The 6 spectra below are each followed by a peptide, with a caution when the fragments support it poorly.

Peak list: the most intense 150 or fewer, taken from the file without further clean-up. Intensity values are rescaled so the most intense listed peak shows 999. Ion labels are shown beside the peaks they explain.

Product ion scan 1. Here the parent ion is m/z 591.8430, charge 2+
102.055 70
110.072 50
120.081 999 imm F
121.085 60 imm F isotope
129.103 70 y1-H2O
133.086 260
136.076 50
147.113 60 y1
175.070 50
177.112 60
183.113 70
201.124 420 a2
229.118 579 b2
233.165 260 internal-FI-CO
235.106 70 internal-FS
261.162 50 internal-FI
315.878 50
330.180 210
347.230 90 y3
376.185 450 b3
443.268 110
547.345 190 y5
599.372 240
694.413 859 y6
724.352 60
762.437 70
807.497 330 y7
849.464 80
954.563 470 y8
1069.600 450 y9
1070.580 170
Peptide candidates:
1. IDFIFSLLSK (very high)
Formula: C58H91N11O15 | Precursor mass error: +1.6 ppm | Explained intensity: 77% | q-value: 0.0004 | Protein match: A kinase anchor protein 11 (Akap11, E9Q777) | Species: Mus musculus

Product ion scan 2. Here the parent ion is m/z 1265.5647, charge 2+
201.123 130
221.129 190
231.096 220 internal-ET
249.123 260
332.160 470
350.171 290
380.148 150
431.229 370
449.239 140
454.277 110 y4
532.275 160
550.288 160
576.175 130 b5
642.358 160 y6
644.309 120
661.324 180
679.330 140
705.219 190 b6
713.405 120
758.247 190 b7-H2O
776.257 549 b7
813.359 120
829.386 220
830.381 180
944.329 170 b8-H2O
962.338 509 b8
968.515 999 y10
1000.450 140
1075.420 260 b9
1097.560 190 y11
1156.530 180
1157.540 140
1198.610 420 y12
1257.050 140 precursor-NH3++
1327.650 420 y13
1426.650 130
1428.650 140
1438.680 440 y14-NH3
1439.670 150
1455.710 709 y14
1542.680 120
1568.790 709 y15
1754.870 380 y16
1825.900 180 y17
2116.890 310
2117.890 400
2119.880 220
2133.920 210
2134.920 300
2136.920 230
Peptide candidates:
1. DSEDEEAWIQETEPSAASTHLGK (very high)
Formula: C106H160N28O44 | Precursor mass error: +0.2 ppm | Explained intensity: 54% | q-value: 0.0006 | Protein match: Spectrin alpha chain, erythrocytic 1 (Spta1, P08032) | Species: Mus musculus

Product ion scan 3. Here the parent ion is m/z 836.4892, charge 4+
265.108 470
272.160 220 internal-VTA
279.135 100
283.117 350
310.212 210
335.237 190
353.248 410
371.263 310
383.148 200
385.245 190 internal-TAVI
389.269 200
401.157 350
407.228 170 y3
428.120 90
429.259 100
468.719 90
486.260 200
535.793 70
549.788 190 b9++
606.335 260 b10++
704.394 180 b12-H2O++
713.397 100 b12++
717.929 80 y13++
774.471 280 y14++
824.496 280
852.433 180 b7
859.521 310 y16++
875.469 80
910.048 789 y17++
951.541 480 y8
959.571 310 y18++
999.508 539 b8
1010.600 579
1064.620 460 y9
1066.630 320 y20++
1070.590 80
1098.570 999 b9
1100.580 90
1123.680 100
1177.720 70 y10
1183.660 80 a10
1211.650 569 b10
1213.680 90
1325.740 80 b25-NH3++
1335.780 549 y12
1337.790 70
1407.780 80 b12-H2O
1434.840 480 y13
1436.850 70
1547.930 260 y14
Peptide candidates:
1. SYLFRNAFVLLTVTAVIVGTILGFALRPYK (high)
Formula: C162H256N38O38 | Precursor mass error: +0.3 ppm | Explained intensity: 63% | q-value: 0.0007 | Protein match: Excitatory amino acid transporter 1 (Slc1a3, P56564) | Species: Mus musculus

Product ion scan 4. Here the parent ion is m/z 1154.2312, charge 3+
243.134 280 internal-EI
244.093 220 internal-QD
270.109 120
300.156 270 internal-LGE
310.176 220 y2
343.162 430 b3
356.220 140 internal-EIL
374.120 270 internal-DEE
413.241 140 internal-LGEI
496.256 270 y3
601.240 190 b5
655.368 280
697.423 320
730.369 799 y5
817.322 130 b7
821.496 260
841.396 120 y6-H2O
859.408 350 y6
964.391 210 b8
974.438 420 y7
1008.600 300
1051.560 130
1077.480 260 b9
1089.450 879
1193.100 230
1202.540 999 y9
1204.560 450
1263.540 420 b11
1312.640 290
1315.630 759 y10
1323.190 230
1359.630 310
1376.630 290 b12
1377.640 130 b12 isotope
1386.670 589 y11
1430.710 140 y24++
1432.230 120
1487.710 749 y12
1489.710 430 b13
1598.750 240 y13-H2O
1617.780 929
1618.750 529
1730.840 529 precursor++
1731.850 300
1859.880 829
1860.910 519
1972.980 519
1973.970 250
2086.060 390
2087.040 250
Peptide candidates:
1. VQDEESEFLGEILIELETALLDDEPHWYK (very high)
Formula: C157H234N34O54 | Precursor mass error: +3.1 ppm | Explained intensity: 54% | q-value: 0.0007 | Protein match: Regulating synaptic membrane exocytosis protein 1 (Rims1, Q99NE5) | Species: Mus musculus

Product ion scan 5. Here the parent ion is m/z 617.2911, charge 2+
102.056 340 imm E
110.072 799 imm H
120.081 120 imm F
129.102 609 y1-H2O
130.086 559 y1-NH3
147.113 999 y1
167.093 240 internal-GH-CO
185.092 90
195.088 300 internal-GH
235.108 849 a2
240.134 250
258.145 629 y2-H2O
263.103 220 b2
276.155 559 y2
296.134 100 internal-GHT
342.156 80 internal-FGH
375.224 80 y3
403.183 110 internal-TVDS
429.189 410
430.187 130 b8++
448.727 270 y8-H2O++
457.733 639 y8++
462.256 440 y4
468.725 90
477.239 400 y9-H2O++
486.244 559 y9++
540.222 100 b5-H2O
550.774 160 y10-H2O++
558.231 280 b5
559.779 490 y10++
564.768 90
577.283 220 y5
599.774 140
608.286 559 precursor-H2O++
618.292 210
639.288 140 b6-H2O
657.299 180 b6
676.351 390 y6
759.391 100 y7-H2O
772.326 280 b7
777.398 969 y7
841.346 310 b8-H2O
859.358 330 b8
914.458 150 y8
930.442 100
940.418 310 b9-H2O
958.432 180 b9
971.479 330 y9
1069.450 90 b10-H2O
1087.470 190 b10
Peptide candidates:
1. DFGHTVDSVEK (very high)
Formula: C53H80N14O20 | Precursor mass error: +0.3 ppm | Explained intensity: 91% | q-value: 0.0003 | Protein match: Spectrin beta chain, erythrocytic (Sptb, P15508) | Species: Mus musculus

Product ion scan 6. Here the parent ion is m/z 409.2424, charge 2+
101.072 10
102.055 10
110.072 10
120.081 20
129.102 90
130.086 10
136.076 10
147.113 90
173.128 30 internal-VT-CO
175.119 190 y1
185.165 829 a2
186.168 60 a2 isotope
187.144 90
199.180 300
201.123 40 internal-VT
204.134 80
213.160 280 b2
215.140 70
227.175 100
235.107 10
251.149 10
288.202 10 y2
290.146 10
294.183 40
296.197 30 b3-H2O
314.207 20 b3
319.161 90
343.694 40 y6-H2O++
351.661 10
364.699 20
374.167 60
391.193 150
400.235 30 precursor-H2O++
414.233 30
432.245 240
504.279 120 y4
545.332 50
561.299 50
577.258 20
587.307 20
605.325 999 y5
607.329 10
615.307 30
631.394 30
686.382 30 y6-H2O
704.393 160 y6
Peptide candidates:
1. IVTTDLR (low)
2. VLTLSER (very low)
Another sequence also explains some of the peaks.

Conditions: Species of origin: Mus musculus. Proteins were proteolysed with trypsin. Instrument = Q Exactive.